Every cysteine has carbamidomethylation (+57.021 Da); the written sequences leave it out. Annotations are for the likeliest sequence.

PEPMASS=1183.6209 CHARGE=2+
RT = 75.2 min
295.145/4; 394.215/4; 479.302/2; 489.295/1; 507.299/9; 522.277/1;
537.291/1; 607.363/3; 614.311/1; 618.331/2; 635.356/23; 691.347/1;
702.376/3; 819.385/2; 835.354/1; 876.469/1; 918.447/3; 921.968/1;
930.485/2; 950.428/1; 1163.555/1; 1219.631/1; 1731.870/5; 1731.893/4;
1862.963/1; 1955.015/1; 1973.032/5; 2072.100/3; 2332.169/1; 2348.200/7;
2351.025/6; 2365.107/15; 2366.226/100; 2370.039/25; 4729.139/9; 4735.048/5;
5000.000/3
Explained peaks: 702.376 y6+; 918.447 y8+ +SE; 1219.631 y11+ +TSL; 1731.870 y17+; 930.485 y18++ +Q; 1973.032 y19+ +I; 2072.100 y20+ +V; 295.145 b2+ +FF; 394.215 b3+ +V; 507.299 b4+ +I; 635.356 b5+ +Q; 876.469 b8+ +PGS; 921.968 y18-NH3++; 1955.015 y19-H2O+; 489.295 b4-H2O+; 618.331 b5-NH3+; 479.302 a4+; 607.363 a5+; 2366.226 precursor+
Ranking:
* FFVIQPGSTVATSLSEGEQIQK	65%
* FFVIQPGSTVATSLSEGEQLQK	25%
Observed mass: 2365.227 Da

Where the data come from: Species: Adineta vaga. Recorded for this sample: material: whole animal soluble protein extract. Peptides were generated by digestion with trypsin. The instrument in this experiment was timsTOF Pro.